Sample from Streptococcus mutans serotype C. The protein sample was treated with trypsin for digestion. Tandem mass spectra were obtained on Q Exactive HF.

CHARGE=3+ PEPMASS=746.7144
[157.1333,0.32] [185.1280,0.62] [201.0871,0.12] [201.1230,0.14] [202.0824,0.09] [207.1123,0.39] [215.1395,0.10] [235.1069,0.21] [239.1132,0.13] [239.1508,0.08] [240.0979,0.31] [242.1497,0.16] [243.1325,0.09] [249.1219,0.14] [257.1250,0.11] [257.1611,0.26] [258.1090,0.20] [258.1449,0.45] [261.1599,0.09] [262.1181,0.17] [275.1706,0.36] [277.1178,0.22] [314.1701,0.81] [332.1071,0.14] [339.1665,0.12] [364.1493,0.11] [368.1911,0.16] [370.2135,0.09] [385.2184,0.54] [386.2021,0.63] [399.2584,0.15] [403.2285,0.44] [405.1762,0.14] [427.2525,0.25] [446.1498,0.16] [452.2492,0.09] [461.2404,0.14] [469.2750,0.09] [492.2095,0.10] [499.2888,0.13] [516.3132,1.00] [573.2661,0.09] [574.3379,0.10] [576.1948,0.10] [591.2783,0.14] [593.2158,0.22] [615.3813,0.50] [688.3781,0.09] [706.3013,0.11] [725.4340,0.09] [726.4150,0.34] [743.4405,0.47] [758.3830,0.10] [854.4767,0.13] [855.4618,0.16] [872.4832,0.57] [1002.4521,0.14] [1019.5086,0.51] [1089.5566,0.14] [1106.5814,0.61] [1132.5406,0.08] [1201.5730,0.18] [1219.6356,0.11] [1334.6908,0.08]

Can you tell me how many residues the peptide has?
Length: 19 residues.

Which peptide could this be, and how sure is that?
1) LAEIFNSEDISFEQVLQQK [0.99]

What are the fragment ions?
a2 at 157.13, b2 at 185.13, internal AE at 201.09, internal IS at 201.12, internal NS at 202.08, internal SF-CO at 207.11, internal EI-CO at 215.14, internal SF at 235.11, internal EQ-H2O at 240.10, internal LQ at 242.15, internal EI at 243.13, internal FE-CO at 249.12, internal QQ at 257.13, y2-H2O at 257.16, internal EQ at 258.11, y2-NH3 at 258.14, internal IF at 261.16, internal FN at 262.12, y2 at 275.17, internal FE at 277.12, b3 at 314.17, internal SED at 332.11, internal SFE at 364.15, y3-H2O at 385.22, y3-NH3 at 386.20, a4 at 399.26, y3 at 403.23, internal FEQ at 405.18, b4 at 427.25, internal NSED at 446.15, internal AEIF at 461.24, internal QVLQ at 469.28, internal SFEQ at 492.21, y4-NH3 at 499.29, y4 at 516.31, y5 at 615.38, y6-NH3 at 726.42, y6 at 743.44, y7-H2O at 854.48, y7-NH3 at 855.46, y7 at 872.48, y9-NH3 at 1089.56, y9 at 1106.58, b10 at 1132.54, b11-H2O at 1201.57, y11 at 1334.69

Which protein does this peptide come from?
Homoserine dehydrogenase (IGS65_003390, A0AAX1K4B2), residues 366 to 384.

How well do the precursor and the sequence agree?
Calculated m/z: 746.7145; error: -0.1 ppm.

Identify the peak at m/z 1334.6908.
The peak at m/z 1334.6908 is the ion y11, which here means the last 11 residues (DISFEQVLQQK), charge 1+.

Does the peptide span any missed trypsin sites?
Missed cleavages: none.